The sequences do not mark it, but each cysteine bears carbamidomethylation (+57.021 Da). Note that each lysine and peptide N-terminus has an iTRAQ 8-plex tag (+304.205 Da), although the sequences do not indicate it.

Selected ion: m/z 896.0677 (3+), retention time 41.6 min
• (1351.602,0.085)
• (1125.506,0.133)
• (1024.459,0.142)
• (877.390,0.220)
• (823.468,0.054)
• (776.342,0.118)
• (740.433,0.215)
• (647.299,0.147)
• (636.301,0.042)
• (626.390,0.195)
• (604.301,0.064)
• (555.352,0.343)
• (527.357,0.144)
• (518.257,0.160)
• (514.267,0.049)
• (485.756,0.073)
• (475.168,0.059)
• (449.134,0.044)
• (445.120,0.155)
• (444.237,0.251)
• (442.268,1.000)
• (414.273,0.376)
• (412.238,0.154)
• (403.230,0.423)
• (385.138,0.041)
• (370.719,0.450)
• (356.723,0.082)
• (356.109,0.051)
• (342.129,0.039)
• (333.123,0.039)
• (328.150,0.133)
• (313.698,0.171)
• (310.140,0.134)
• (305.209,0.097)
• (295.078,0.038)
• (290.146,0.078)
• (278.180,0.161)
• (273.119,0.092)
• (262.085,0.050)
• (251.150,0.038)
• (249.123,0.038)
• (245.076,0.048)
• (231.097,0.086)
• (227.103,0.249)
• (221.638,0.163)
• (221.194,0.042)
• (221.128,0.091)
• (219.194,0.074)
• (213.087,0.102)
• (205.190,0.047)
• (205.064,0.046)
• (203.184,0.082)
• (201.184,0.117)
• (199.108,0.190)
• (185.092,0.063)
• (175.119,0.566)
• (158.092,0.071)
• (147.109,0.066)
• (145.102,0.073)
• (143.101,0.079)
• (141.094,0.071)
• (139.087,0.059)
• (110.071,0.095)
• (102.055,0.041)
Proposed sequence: HLANM[Oxidation]M[Oxidation]GEDPETFTEEDIDR - very high
Theoretical neutral mass: 2685.1841 Da; Protein match: Small ribosomal subunit protein uS9m (Mrps9, A6INQ7); Residues: 87-106; Precursor neutral mass: 2685.181 Da
Peak identities:
mz,ion
175.119,y1+
290.146,y2+
403.230,y3+
518.257,y4+
647.299,y5+
776.342,y6+
877.390,y7+
1024.459,y8+
1125.506,y9+
1351.602,y11+
442.268,b1+
221.638,b1++
555.352,b2+
278.180,b2++
626.390,b3+
313.698,b3++
740.433,b4+
370.719,b4++
444.237,b5++
158.092,y1-NH3+
273.119,y2-NH3+
823.468,b5-CH4SO+
414.273,a1+
527.357,a2+
185.092,DP-CO internal
199.108,PE-CO internal
205.064,M[Oxidation]G internal
213.087,DP internal
221.128,TF-CO internal
227.103,PE internal
231.097,ET internal
245.076,ED internal
249.123,TF internal
262.085,NM[Oxidation] internal
295.078,M[Oxidation]M[Oxidation] internal
310.140,PET-H2O internal
328.150,PET internal
333.123,ANM[Oxidation] internal
342.129,EDP internal
449.134,M[Oxidation]GED internal
475.168,TEED internal
102.055,immonium E
110.071,immonium H
305.209,cleaved tag

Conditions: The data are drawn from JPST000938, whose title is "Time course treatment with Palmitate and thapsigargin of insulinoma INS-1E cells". Source organism: Rattus rattus. Sample conditions: material: INS-1E insulinoma cells; strain: INS-1E. Digestion protease: trypsin. Acquired on LTQ Orbitrap Velos with HCD.